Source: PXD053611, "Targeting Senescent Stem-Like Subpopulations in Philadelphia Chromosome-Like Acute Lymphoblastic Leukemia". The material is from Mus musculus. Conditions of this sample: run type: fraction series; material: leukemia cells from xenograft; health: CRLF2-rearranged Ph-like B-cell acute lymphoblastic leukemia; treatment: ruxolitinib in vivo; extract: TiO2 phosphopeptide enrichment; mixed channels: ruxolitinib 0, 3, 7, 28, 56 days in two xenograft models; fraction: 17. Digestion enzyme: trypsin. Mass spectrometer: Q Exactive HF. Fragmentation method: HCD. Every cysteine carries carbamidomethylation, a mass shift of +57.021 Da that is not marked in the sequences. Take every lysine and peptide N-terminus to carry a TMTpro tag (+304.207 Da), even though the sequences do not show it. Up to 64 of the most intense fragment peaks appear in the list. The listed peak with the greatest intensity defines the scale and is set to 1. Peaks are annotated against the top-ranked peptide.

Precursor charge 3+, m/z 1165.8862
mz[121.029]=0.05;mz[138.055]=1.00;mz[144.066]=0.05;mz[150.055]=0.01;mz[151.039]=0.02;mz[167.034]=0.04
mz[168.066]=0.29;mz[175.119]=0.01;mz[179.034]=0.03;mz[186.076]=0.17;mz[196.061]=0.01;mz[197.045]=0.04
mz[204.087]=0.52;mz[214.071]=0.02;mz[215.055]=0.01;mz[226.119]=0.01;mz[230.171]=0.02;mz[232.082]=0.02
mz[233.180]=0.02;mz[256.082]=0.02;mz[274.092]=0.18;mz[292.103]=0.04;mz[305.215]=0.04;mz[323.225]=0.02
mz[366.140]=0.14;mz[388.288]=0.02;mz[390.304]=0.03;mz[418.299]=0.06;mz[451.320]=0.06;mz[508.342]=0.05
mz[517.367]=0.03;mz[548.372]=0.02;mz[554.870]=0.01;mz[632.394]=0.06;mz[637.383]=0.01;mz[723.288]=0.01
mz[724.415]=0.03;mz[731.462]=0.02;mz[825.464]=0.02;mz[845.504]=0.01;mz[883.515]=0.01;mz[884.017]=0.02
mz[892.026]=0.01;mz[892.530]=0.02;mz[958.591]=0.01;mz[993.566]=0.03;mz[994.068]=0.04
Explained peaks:
* 138.055 = HexNAc fragment
* 144.066 = HexNAc fragment
* 168.066 = HexNAc-2H2O
* 186.076 = HexNAc-H2O
* 204.087 = HexNAc
* 274.092 = NeuAc-H2O
* 292.103 = NeuAc
* 305.215 = whole tag
* 366.140 = HexHexNAc
* 390.304 = a1
* 418.299 = b1
* 451.320 = y1
* 508.342 = y2
* 517.367 = b2
* 632.394 = b3
* 637.383 = y3
* 724.415 = y4
* 731.462 = b4
* 825.464 = y5
* 845.504 = b5
* 892.026 = Y0 2+
* 892.530 = Y0 2+ isotope
* 958.591 = b6
* 993.566 = Y1 2+
* 994.068 = Y1 2+ isotope
Assignment: IVDVN(HexNAc3Hex5NeuAc1)LTSEGK picked at isotope +2 - high
Formula: C131[13C]14H243N19[15N]4O73
Matched intensity: 86%
Bonds covered: 10 of 10
Source protein: Transmembrane 9 superfamily member 3 (Tm9sf3, Q9ET30)
Protein positions: 168-178
Organism: Mus musculus